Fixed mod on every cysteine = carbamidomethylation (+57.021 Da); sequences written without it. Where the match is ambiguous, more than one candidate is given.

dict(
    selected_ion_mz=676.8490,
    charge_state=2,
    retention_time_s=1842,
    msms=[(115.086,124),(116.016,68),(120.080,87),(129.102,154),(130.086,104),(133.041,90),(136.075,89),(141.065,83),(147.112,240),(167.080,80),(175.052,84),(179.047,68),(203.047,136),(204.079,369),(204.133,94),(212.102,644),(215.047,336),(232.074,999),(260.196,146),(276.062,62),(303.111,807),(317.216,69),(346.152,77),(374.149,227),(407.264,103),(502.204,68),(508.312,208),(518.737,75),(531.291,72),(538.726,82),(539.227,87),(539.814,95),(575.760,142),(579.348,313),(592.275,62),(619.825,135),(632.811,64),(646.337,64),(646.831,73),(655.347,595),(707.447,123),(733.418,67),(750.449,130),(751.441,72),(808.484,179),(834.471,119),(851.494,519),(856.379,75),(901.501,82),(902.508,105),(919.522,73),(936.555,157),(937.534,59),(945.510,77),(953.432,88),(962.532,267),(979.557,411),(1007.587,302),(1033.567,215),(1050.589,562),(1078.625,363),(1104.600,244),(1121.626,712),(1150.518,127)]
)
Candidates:
#1 ACAAQTK[Carbamyl]ATFLK (0.90)
PTMs: carbamylation on K7 | Elemental formula: C58H97N17O18S | Calculated mass: 1351.6918 Da | Precursor error: -6.2 ppm | Bonds covered: 10 of 11 | Measured neutral mass: 1351.683 Da | Stretches of unproven order: A1-C2
Marked peaks:
147.11  y1
260.20  y2
407.26  y3
508.31  y4
579.35  y5
750.45  y6
851.49  y7
979.56  y8
1050.59  y9
1121.63  y10
232.07  b2
303.11  b3
374.15  b4
502.20  b5
129.10  y1-H2O
130.09  y1-NH3
733.42  y6-NH3
834.47  y7-NH3
962.53  y8-NH3
1033.57  y9-NH3
1104.60  y10-NH3
204.08  a2
346.15  a4
120.08  Imm-F
133.04  Imm-C(cam)

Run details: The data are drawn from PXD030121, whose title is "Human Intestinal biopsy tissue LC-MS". Biological source: Homo sapiens. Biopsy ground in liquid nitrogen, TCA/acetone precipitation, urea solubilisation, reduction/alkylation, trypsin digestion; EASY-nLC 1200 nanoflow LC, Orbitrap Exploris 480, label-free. Experimental condition: material: colon biopsy tissue; clinical group: severe ulcerative colitis; treatment: none (no infliximab history). Peptides were produced with trypsin as the protease. Acquisition details: instrument Orbitrap Exploris 480, fragmentation HCD.